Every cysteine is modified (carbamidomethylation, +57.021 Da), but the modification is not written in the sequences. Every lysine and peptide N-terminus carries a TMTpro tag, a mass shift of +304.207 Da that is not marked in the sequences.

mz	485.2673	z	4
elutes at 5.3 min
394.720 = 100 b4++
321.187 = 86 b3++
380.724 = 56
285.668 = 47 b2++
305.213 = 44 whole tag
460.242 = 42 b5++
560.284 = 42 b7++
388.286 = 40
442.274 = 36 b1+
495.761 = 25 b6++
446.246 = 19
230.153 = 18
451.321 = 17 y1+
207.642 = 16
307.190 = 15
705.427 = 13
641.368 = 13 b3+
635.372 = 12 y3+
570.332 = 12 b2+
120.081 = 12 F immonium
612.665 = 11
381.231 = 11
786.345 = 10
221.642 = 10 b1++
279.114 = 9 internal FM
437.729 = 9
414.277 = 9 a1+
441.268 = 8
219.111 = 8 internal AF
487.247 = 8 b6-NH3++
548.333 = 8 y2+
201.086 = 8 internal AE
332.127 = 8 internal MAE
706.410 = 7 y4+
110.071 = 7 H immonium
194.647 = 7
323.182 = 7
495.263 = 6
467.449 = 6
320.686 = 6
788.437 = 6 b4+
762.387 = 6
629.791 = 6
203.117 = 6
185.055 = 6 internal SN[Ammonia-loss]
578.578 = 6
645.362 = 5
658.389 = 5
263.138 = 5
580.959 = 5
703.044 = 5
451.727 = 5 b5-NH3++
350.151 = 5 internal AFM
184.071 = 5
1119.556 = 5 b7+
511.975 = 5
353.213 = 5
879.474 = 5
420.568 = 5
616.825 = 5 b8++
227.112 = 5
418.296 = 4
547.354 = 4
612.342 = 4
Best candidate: HQAFMAELASN[Ammonia-loss]K
ID confidence: 75%

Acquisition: Material from Homo sapiens was analysed. The sample: run type: fraction series; material: spinal cord tissue; extract: high-pH reversed-phase peptide fraction; fraction: 05. The proteins underwent trypsin digestion. The instrument was Orbitrap Astral, and the fragmentation method was HCD.